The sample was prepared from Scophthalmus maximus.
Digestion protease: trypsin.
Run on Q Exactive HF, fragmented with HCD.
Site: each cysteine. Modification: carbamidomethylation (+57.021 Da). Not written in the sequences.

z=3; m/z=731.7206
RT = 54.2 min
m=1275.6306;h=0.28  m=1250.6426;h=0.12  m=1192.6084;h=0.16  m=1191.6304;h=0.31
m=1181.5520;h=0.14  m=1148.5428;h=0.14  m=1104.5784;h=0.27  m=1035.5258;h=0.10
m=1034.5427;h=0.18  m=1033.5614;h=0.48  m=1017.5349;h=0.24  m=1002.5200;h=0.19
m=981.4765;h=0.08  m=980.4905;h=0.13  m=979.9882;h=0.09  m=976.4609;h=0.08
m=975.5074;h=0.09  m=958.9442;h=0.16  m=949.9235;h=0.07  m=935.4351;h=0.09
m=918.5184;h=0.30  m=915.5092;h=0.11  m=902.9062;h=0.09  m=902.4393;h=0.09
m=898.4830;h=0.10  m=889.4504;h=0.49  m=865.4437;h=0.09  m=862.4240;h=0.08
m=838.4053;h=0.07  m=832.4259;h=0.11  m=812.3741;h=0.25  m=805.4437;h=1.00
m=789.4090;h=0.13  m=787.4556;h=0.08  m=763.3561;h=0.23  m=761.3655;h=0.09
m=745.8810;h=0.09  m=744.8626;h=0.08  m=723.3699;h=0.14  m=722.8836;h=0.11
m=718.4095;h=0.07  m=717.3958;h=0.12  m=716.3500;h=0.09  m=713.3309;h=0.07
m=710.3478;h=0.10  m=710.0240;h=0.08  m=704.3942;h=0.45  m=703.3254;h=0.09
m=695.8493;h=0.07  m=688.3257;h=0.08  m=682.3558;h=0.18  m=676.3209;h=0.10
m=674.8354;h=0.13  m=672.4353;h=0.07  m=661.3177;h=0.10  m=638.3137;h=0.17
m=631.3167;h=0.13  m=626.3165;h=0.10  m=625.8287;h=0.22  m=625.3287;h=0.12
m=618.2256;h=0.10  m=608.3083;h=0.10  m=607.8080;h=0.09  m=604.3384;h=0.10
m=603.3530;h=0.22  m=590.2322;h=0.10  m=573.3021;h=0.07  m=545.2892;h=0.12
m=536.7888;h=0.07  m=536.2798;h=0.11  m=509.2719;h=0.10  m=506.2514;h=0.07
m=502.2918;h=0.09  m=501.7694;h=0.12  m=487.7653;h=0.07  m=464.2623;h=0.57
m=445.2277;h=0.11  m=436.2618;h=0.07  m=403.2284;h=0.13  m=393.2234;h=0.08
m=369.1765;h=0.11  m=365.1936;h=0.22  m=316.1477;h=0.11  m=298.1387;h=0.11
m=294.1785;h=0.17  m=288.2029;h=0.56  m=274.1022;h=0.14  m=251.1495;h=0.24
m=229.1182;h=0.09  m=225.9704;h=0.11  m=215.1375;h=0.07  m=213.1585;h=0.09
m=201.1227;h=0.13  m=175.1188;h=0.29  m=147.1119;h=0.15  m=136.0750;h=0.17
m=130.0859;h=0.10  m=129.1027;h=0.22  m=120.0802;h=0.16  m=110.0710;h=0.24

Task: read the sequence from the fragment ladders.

Charge 3+ and m/z 731.7206 put the neutral mass of the precursor at 2192.140 Da.

y series from the C-terminal end, starting value H2O + H+ (19.018):
y1 175.1188: +156.1010 = R
y2 288.2029: +113.0841 = L/I
y3 403.2284: +115.0255 = D
y4 502.2918: +99.0634 = V
y5 603.3530: +101.0612 = T
y6 704.3942: +101.0412 = T
y7 805.4437: +101.0495 = T
y8 918.5184: +113.0747 = L/I
y9 1033.5614: +115.0430 = D
y11 1191.6304: +158.0690 = a gap that fits A + S, or G + T (order open)
From the last y ion to the intact peptide (MH+): 1001.52 = unidentified residues

b ions: N-terminus first, starting mass one proton (1.007):
b2 251.1495: +250.1422 = a gap that fits H + L/I (order open)
b3 365.1936: +114.0441 = N
b4 464.2623: +99.0687 = V
b(n) 717.3958: +253.1335 = unidentified residues
b(n) 832.4259: +115.0301 = D
b(n) 889.4504: +57.0245 = G
b(n) 1002.5200: +113.0696 = L/I
b(n) 1275.6306: +273.1106 = a gap that fits C(+57.02) + L/I, or S + W (order open)

These singly charged ions give only part of the sequence: [250.1422]NV[253.1335]DGL[158.0690]DLTTTVDLR. I and L are not distinguished.

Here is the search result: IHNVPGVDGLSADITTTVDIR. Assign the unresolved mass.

The gap of 250.1422 is IH, calculated 250.143.
The gap of 253.1335 is PGV, calculated 253.143.
The gap of 158.0690 is SA, calculated 158.069.
Calculated mass 2192.144 Da; observed 2192.140 Da.

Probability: 99%
Peak assignments: 175.1188 -> y1, 288.2029 -> y2, 403.2284 -> y3, 502.2918 -> y4, 603.3530 -> y5, 704.3942 -> y6, 805.4437 -> y7, 918.5184 -> y8, 1033.5614 -> y9, 1104.5784 -> y10, 1191.6304 -> y11, 865.4437 -> y17^2, 251.1495 -> b2, 365.1936 -> b3, 464.2623 -> b4, 717.3958 -> b7, 832.4259 -> b8, 889.4504 -> b9, 445.2277 -> b9^2, 1002.5200 -> b10, 501.7694 -> b10^2, 545.2892 -> b11^2, 1275.6306 -> b13, 638.3137 -> b13^2, 536.2798 -> b11-18^2, 201.1227 -> LS internal, 215.1375 -> IT internal, 229.1182 -> DI internal, 274.1022 -> SAD internal, 298.1387 -> TVD-18 internal, 316.1477 -> TVD internal, 369.1765 -> PGVD internal, 110.0710 -> immonium H